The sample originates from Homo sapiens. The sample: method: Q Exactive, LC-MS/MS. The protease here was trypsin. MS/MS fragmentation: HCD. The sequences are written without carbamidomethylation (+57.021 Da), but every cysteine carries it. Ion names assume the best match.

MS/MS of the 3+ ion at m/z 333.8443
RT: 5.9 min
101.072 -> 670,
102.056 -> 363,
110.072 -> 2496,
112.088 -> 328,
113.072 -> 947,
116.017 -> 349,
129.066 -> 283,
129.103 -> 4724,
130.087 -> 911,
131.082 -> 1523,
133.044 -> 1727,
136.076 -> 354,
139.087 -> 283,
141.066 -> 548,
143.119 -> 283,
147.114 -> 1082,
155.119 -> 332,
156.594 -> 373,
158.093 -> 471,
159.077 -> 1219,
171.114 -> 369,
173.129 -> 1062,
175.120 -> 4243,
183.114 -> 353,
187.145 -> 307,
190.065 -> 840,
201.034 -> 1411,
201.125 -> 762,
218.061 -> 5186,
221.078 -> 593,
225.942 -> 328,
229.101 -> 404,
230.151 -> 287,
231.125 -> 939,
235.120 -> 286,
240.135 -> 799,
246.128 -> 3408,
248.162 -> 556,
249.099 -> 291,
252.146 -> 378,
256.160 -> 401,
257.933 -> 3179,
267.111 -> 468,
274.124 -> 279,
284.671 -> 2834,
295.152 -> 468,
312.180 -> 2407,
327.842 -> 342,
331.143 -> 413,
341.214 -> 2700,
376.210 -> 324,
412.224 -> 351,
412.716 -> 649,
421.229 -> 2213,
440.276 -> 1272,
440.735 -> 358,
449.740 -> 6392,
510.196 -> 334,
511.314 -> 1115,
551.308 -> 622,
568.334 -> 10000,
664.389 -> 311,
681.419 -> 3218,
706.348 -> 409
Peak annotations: {"internal-GA-28": 101.072, "imm. H": 110.072, "imm. R-17": 112.088, "internal-GA": 129.066, "a2": 131.082, "imm. C(cam)": 133.044, "b2-18": 141.066, "internal-IG-28": 143.119, "y2^2": 156.594, "y1-17": 158.093, "b2": 159.077, "internal-IG": 171.114, "y1": 175.120, "internal-GC-28": 190.065, "internal-GC": 218.061, "internal-CI-28": 246.128, "y4^2": 256.160, "internal-CI": 274.124, "y5^2": 284.671, "y2-17": 295.152, "y2": 312.180, "parent-18^3": 327.842, "internal-GCI": 331.143, "y6^2": 341.214, "y7-17^2": 412.716, "y7^2": 421.229, "y3": 440.276, "y8^2": 449.740, "y4": 511.314, "y5-17": 551.308, "y5": 568.334, "y6-17": 664.389, "y6": 681.419}
Sequence: TGCIGAKHR (0.99)
Mods: only the fixed ones
Error: +3.1 ppm
Explained intensity: 72%
Organism: Homo sapiens
Neutral mass: 998.511 Da